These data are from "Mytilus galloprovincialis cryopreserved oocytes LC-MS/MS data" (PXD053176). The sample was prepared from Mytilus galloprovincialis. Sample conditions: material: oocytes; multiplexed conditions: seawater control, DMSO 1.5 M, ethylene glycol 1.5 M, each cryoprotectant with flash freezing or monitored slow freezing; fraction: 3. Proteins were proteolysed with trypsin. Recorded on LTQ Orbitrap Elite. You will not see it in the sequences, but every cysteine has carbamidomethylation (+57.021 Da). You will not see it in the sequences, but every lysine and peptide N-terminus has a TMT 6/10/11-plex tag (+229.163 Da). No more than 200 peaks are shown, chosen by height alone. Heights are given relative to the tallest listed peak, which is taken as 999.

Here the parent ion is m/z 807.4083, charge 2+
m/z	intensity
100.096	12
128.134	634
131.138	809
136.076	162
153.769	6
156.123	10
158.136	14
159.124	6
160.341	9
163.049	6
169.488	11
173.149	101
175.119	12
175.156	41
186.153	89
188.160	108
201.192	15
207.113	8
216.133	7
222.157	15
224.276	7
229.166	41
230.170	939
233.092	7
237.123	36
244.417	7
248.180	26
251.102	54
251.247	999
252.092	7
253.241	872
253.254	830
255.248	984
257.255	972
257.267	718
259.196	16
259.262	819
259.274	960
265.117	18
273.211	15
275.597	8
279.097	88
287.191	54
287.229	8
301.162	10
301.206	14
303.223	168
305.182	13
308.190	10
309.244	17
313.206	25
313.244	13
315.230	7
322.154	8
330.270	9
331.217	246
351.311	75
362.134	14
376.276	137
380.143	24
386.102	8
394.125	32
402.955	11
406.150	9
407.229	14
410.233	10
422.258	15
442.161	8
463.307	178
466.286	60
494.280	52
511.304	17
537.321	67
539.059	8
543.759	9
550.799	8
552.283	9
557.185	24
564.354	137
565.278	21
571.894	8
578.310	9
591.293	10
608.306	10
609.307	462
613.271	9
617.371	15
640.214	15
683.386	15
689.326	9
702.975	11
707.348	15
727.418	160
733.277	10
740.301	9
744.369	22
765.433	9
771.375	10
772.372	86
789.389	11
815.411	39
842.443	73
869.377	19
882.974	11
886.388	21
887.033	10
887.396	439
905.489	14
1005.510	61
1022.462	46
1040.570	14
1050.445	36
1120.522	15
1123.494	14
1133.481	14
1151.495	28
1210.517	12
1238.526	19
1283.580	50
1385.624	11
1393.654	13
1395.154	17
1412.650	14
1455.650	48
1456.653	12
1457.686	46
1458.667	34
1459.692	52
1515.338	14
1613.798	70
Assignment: TYDYDYTSK (confidence 99%)
Modifications: only the fixed ones
Molecular formula: C68[13C]8H110N12[15N]2O24
Share of listed intensity explained: 36%
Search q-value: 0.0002
Observed mass: 1612.802 Da
Stretches of unproven order: none
Identified fragments: {"128.134": "reporter", "131.138": "reporter", "136.076": "Y immonium", "230.170": "intact tag", "303.223": "a1", "331.217": "b1", "362.134": "internal-DYT-H2O", "376.276": "y1", "380.143": "internal-DYT", "394.125": "internal-DYD", "442.161": "internal-YDY", "463.307": "y2", "466.286": "a2", "494.280": "b2", "557.185": "internal-YDYD", "564.354": "y3", "591.293": "b3-H2O", "609.307": "b3", "727.418": "y4", "744.369": "a4", "772.372": "b4", "842.443": "y5", "869.377": "b5-H2O", "887.396": "b5", "1005.510": "y6", "1120.522": "y7", "1151.495": "b7", "1238.526": "b8", "1613.798": "parent"}